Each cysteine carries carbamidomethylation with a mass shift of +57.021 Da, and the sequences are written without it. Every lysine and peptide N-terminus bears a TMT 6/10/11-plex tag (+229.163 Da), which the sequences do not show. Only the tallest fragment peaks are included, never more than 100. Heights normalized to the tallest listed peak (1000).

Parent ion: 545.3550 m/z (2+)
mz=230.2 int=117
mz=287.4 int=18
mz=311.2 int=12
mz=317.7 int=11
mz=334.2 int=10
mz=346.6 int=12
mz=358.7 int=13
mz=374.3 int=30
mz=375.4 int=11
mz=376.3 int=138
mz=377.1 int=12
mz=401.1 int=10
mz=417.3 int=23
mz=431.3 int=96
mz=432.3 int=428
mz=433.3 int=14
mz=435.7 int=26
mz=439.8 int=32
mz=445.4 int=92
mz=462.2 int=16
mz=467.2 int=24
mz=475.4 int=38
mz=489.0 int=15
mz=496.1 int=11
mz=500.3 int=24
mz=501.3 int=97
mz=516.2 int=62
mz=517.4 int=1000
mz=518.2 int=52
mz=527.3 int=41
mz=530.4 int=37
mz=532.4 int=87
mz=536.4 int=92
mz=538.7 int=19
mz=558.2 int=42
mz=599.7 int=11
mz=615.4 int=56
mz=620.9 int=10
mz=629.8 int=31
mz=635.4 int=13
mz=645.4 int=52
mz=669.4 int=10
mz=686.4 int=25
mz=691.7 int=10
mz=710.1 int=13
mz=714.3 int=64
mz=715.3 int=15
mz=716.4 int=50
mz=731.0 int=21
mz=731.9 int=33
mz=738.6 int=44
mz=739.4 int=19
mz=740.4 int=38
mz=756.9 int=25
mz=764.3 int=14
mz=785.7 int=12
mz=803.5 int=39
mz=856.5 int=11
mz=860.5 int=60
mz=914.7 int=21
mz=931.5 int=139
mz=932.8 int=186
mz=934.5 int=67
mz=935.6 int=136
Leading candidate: GSALGVK
Estimated confidence: 99%
Calculated mass: 1088.6959 Da; Precursor error: -0.5 ppm; Intensity explained: 22%; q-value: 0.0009; Taxon: Mus musculus; Precursor neutral mass: 1088.695 Da; Residues the ladder does not order: none
What each peak is: y1 (376.3), y2 (475.4), y3 (532.4), y4 (645.4), y5 (716.4), y6 (803.5), b2 (374.3), b3 (445.4), b4 (558.2), b5 (615.4), b6 (714.3), a3 (417.3), a4 (530.4), p-H2O²⁺ (536.4), b2 13C (375.4), y1 13C (377.1), b6 13C (715.3)

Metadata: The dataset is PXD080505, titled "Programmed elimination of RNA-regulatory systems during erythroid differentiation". The study's record names Homo sapiens and Mus musculus. Sorted reticulocytes lysed in urea, reduced/alkylated, chloroform-methanol precipitated, Trypsin/LysC digested, TMT labeled, pooled, basic pH reversed-phase fractionated (12 fractions), nanoLC on Accucore C18, Orbitrap Lumos/Ascend with FAIMS in SPS-MS3 mode. Sample details: material: sorted blood reticulocytes; method: TMT multiplexed, SPS-MS3 with FAIMS; fraction: BPRP fraction 12. The digesting enzyme was trypsin. The method of fragmentation was CID. Expect fragment mass errors of up to 0.5 m/z.